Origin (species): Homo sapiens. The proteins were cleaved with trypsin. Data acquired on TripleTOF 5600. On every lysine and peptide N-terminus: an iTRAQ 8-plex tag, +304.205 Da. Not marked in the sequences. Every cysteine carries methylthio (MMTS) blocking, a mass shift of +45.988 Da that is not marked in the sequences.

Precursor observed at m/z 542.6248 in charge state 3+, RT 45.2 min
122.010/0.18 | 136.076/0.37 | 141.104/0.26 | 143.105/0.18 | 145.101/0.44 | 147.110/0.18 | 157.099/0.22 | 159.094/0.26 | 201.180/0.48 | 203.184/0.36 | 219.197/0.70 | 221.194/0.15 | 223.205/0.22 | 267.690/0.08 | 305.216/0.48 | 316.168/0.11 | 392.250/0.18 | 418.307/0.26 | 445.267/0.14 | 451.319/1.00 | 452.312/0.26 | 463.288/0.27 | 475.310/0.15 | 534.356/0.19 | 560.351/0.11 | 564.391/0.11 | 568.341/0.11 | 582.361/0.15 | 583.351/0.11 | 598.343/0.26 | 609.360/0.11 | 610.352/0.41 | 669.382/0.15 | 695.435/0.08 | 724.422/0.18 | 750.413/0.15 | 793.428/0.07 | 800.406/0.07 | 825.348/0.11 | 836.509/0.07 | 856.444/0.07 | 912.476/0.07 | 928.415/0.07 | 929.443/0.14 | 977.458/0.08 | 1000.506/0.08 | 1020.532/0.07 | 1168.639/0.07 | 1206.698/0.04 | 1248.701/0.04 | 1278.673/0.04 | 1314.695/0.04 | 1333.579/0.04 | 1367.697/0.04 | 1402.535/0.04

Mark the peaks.
intact tag 305.216; b_1 392.250; b_2-H2O 445.267; y_1 451.319; b_2 463.288; y_2-CH4SO 534.356; a_3 582.361; y_2 598.343; b_3 610.352; b_6 929.443

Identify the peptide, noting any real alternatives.
SAFLCGVM(ox)K
Confidence in the match: 0.98

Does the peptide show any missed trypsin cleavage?
It has none.

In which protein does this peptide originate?
Heterogeneous nuclear ribonucleoprotein Q (SYNCRIP, O60506), residues 92 to 100 (not unique: other genes encoding it, 1).

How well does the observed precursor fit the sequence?
The deviation from the calculated m/z of 542.6273 is -4.6 ppm.